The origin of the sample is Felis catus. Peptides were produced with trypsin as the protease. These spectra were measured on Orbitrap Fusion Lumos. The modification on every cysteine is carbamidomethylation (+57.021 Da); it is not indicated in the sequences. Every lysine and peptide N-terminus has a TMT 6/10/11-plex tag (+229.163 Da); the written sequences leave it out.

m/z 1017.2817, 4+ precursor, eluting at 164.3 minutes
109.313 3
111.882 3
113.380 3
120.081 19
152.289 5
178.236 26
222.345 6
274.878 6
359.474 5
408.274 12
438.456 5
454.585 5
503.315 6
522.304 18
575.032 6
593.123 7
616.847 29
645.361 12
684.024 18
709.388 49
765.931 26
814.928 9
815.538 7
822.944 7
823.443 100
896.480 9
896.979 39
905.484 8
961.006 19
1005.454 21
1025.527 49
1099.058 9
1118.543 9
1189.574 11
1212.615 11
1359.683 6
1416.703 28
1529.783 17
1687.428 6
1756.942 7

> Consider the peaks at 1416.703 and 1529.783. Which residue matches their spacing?
A gap of 113.080 fits leucine or isoleucine (L/I), residue mass 113.084.

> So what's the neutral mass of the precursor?
4065.098 Da; that is (m/z − 1.00728) times 4.

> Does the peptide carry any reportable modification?
No modifications to list.

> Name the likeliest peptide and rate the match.
- KLDTNSDGQLDFQEFLNLIGGLAIACHDSFLR (99%)

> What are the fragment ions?
Imm-F at 120.081, b3++ at 408.274, y4 at 522.304, b7++ at 616.847, b8++ at 645.361, b9++ at 709.388, b10++ at 765.931, b11-NH3++ at 814.928, b3 at 815.538, b11++ at 823.443, b12++ at 896.979, b13++ at 961.006, y8 at 1005.454, b14++ at 1025.527, b15++ at 1099.058, y9 at 1118.543, y10 at 1189.574, b17++ at 1212.615, y12 at 1359.683, y13 at 1416.703, y14 at 1529.783

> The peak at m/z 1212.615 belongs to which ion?
The ion observed at m/z 1212.615 is b17++. It represents the first 17 residues (KLDTNSDGQLDFQEFLN), charge 2+.

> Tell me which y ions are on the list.
y4, y8, y9, y10, y12, y13 and y14.